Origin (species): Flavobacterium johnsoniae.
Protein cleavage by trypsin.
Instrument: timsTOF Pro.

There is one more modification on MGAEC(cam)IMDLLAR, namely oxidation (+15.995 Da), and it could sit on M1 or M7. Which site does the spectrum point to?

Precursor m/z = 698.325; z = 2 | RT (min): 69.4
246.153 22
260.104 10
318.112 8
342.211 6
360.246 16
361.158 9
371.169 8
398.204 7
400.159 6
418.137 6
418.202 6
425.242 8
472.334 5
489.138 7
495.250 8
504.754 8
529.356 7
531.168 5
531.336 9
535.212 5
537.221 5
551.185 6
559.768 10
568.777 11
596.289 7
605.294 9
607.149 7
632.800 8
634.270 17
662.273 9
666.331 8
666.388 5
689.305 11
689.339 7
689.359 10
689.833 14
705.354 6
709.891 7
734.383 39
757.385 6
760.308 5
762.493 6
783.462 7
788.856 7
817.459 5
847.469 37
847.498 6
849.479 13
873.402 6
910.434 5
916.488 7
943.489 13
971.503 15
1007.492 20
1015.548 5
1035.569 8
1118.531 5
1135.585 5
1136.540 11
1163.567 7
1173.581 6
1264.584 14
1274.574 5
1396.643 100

Localization to M7 is in line with y6 at 734.383, y7 at 847.469 and y8 at 1007.492; localization to M1 is not. The modification resides on M7; written in full, MGAEC(cam)IM(ox)DLLAR.

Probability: 0.99
Annotated peaks: y6 at 734.38 | y7 at 847.47 | y2 at 246.15 | y8 at 1007.49 | y11 at 1264.58 | y9 at 1136.54 | y9²⁺ at 568.78 | precursor-H2O²⁺ at 689.31 | b3 at 260.10 | y9-H2O²⁺ at 559.77 | b6 at 662.27 | y11²⁺ at 632.80 | y8-H2O²⁺ at 495.25 | y3-NH3 at 342.21 | int. GAEC(cam) at 418.14 | b5-H2O at 531.17 | y9-H2O at 1118.53